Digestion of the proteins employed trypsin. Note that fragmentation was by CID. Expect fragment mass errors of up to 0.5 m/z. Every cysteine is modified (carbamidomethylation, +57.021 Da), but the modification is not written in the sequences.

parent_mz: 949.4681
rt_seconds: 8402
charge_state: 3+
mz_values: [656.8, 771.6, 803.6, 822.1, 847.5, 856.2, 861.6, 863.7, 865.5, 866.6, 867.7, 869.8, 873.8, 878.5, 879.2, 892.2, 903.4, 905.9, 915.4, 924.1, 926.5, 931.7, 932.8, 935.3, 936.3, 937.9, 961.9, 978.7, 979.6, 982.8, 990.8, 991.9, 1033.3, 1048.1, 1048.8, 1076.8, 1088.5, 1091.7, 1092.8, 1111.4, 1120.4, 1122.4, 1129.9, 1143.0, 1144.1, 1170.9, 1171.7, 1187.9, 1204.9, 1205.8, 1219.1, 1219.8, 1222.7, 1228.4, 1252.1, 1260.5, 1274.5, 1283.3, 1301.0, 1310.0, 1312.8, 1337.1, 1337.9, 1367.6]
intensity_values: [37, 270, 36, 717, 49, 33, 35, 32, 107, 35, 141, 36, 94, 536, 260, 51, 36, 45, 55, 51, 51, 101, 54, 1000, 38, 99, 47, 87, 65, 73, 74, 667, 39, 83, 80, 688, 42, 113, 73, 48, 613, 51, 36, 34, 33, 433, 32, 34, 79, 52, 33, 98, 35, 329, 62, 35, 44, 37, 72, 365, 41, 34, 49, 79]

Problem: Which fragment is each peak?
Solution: 935.3 (y16++), 822.1 (y14++), 1076.8 (y19++), 991.9 (y17++), 1120.4 (y20++), 878.5 (y15++ or y7), 1170.9 (y21++), 1310.0 (y23++), 1228.4 (y22++), 771.6 (y13++), 1091.7 (b10), 865.5 (b8), 873.8 (y23+++), 978.7 (b9), 1048.1 (y18++), 1204.9 (b11), 1092.8 (b10 isotope), 847.5 (b8-H2O), 1312.8 (y11), 1283.3 (b23++), 866.6 (b8 isotope)

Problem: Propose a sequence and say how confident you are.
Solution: LDYDTSGLLLLTNDGEFTNLMTHPR(+10.01) (confident)

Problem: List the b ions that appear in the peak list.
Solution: b8, b9, b10, b11 and b23.

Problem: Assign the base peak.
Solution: Peak m/z 935.3 -> y16++: the last 16 residues (LLTNDGEFTNLMTHPR), charge 2+.